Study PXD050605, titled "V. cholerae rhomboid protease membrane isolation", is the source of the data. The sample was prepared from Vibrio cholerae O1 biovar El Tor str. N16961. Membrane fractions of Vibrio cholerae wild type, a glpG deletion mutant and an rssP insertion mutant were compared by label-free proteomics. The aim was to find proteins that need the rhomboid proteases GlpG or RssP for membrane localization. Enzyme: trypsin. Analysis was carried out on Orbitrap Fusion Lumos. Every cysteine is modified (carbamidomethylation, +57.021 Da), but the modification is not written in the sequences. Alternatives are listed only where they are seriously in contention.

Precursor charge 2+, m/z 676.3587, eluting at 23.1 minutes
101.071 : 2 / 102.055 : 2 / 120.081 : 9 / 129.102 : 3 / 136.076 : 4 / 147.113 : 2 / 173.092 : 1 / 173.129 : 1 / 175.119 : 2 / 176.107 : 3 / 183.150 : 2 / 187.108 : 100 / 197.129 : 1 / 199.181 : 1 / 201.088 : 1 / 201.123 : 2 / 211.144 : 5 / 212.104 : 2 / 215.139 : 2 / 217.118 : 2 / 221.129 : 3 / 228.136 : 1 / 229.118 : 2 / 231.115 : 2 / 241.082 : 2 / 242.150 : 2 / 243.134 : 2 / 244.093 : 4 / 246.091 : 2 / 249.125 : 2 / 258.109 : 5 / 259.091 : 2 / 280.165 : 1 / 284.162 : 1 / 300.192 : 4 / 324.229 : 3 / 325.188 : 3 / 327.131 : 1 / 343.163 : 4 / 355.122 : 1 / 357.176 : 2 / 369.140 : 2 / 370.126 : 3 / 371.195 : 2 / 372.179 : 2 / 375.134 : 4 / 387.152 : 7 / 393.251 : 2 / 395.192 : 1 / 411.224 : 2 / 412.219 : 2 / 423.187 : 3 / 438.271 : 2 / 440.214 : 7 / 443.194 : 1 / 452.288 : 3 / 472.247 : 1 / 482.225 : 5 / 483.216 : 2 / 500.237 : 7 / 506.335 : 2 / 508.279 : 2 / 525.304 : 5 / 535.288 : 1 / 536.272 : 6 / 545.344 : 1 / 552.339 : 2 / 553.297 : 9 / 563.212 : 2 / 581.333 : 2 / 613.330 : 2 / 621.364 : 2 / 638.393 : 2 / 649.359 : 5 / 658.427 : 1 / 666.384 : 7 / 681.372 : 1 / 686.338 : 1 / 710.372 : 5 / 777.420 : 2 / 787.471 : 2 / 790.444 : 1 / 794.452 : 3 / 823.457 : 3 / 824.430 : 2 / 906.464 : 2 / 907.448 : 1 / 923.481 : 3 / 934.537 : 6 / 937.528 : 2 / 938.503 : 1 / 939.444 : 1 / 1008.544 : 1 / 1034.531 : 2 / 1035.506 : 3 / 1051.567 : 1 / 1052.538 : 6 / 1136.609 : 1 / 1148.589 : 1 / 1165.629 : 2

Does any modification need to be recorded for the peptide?
No modifications to list.

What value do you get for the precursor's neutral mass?
1350.703 Da, which is the difference m/z − 1.00728 multiplied by 2.

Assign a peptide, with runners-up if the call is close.
LDNPLIQEELPA
Conf.: 99%

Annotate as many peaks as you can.
immonium Q	101.071
immonium E	102.055
int. PL-CO	183.150
y2	187.108
a2	201.123
int. PL	211.144
int. NP	212.104
int. EL-CO	215.139
b2	229.118
int. EE-H2O	241.082
int. IQ	242.150
int. EL	243.134
int. QE	258.109
int. EE	259.091
y3	300.192
int. PLI	324.229
int. NPL	325.188
int. DNP	327.131
b3	343.163
int. QEE-H2O	369.140
int. IQE	371.195
int. EEL	372.179
int. QEE	387.152
y4-H2O	411.224
a4	412.219
b4-NH3	423.187
int. NPLI	438.271
b4	440.214
int. PLIQ	452.288
int. IQEE	500.237
a5	525.304
b5-H2O	535.288
b5-NH3	536.272
b5	553.297
int. PLIQE	581.333
a6	638.393
b6-NH3	649.359
b6	666.384
y6	686.338
int. PLIQEE	710.372
b7-NH3	777.420
b7	794.452
b8-NH3	906.464
b8	923.481
b9-H2O	1034.531
b9-NH3	1035.506
b9	1052.538
b10-NH3	1148.589
b10	1165.629